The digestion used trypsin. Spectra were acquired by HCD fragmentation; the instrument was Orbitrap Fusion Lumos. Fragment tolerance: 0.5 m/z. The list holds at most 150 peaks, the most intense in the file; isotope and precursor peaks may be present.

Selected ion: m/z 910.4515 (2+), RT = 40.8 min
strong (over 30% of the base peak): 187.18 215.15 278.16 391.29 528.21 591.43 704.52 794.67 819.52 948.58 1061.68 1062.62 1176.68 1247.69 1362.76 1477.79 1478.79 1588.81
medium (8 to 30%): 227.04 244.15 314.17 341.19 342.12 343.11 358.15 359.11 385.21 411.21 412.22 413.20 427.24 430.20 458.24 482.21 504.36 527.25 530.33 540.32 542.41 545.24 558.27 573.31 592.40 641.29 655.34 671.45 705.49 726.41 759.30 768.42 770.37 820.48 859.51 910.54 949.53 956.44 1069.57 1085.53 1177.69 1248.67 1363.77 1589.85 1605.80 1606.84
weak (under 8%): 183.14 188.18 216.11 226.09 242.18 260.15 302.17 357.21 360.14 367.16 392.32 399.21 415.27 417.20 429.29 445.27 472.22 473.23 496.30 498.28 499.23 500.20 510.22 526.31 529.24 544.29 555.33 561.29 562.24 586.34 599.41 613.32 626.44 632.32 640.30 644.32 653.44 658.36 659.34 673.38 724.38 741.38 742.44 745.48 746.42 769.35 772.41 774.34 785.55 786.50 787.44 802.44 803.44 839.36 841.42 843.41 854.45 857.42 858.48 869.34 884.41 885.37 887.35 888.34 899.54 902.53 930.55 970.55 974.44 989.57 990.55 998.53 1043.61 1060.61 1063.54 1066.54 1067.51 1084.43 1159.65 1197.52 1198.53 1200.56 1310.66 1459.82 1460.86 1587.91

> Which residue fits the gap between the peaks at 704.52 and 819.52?
The separation is 115.00, consistent with aspartate (D) at residue mass 115.03.

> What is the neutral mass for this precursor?
Result 1818.888 Da; calc: (m/z − 1.00728) × 2.

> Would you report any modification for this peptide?
No, there is none to report.

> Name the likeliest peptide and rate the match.
TLQDDADLEDLSLIMK, confident

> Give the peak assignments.
187.18	a2
1477.79	y13
948.58	y8
1176.68	y10
1061.68	y9
1478.79	y13 M+1
819.52	y7
1362.76	y12
1247.69	y11
278.16	y2
591.43	y5
704.52	y6
215.15	b2
1062.62	y9 M+1
1588.81	y14-NH3
391.29	y3
1177.69	y10 M+1
1248.67	y11 M+1
504.36	y4
949.53	y8 M+1
1363.77	y12 M+1
1605.80	y14
1606.84	y14 M+1
1589.85	y14-NH3 M+1
545.24	a5
820.48	y7 M+1
458.24	b4
705.49	y6 M+1
573.31	b5
430.20	a4
592.40	y5 M+1
759.30	b7
1459.82	y13-H2O
741.38	b7-H2O
930.55	y8-H2O
555.33	b5-H2O
626.44	b6-H2O
1460.86	y13-H2O M+1
1587.91	y14-H2O
803.44	y14^2
854.45	b8-H2O
644.32	b6
1043.61	y9-H2O
392.32	y3 M+1
1159.65	y10-NH3

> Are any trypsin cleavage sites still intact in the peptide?
There are none.

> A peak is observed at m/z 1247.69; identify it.
The ion y11 gives the peak at m/z 1247.69; it corresponds to the last 11 residues (ADLEDLSLIMK), charge 1+.

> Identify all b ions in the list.
b2, b4, b5, b6 and b7.